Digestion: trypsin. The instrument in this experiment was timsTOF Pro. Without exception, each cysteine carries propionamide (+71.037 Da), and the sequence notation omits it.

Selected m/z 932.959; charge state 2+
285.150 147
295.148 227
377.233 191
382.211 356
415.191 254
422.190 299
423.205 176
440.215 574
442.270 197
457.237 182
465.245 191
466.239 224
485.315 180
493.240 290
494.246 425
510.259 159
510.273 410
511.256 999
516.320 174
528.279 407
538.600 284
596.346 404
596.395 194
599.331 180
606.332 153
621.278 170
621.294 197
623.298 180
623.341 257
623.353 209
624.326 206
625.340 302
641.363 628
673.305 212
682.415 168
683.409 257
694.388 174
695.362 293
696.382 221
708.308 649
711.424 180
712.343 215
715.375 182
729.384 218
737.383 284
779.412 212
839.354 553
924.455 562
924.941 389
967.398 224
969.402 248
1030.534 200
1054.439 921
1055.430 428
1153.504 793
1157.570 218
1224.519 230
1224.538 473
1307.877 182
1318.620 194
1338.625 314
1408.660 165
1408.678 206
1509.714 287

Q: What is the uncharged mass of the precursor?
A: From (m/z − 1.00728) × 2 we get 1863.903 Da.

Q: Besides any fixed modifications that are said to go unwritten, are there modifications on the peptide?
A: No reportable modification.

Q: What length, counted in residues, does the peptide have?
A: Its length is 17 residues.

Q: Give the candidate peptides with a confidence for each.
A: QLNTAIAVSQMSSGQCR (confidence 99%)

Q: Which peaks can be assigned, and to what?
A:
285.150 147 n/a
295.148 227 n/a
377.233 191 n/a
382.211 356 n/a
415.191 254 n/a
422.190 299 n/a
423.205 176 n/a
440.215 574 b4-NH3
442.270 197 n/a
457.237 182 b4
465.245 191 n/a
466.239 224 n/a
485.315 180 n/a
493.240 290 n/a
494.246 425 n/a
510.259 159 n/a
510.273 410 b5-H2O
511.256 999 b5-NH3
516.320 174 n/a
528.279 407 b5
538.600 284 n/a
596.346 404 n/a
596.395 194 n/a
599.331 180 n/a
606.332 153 n/a
621.278 170 y5
621.294 197 n/a
623.298 180 n/a
623.341 257 n/a
623.353 209 b6-H2O
624.326 206 b6-NH3
625.340 302 n/a
641.363 628 b6
673.305 212 n/a
682.415 168 n/a
683.409 257 n/a
694.388 174 b7-H2O
695.362 293 b7-NH3
696.382 221 n/a
708.308 649 y6
711.424 180 n/a
712.343 215 n/a
715.375 182 n/a
729.384 218 n/a
737.383 284 n/a
779.412 212 n/a
839.354 553 y7
924.455 562 prec-NH3 2+
924.941 389 n/a
967.398 224 y8
969.402 248 n/a
1030.534 200 n/a
1054.439 921 y9
1055.430 428 n/a
1153.504 793 y10
1157.570 218 n/a
1224.519 230 n/a
1224.538 473 y11
1307.877 182 n/a
1318.620 194 n/a
1338.625 314 n/a
1408.660 165 y13
1408.678 206 n/a
1509.714 287 y14